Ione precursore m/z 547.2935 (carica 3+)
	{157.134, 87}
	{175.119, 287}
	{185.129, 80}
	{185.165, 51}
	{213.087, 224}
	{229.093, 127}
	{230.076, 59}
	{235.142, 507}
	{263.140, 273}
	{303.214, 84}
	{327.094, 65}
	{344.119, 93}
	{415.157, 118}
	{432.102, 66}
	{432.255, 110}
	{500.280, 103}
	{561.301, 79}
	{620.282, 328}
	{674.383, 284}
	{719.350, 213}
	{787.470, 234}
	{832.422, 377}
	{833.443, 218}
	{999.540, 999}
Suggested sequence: IANNDIPDILEEKR [near certain]
Mods: none; Monoisotopic mass: 1638.8577 Da; Error: +0.6 ppm; Cleavages seen: 8 of 13; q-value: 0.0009; Stretches of unproven order: I1-A2, N3-I6, P7-D8
Interpreted peaks: 175.119 y1, 303.214 y2, 432.255 y3, 561.301 y4, 674.383 y5, 787.470 y6, 999.540 y8, 500.280 y8²⁺, 185.129 b2, 157.134 a2, 213.087 internal PD, 229.093 internal NN, 230.076 internal ND, 344.119 internal NND, 415.157 internal ANND

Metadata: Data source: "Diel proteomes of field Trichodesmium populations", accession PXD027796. The sample: organism: Trichodesmium; material: colonies of mixed morphology; setting: open ocean surface, subtropical Atlantic; extract: SDS protein extract, tryptic digest. The digesting enzyme was trypsin. The data come from Q Exactive HF.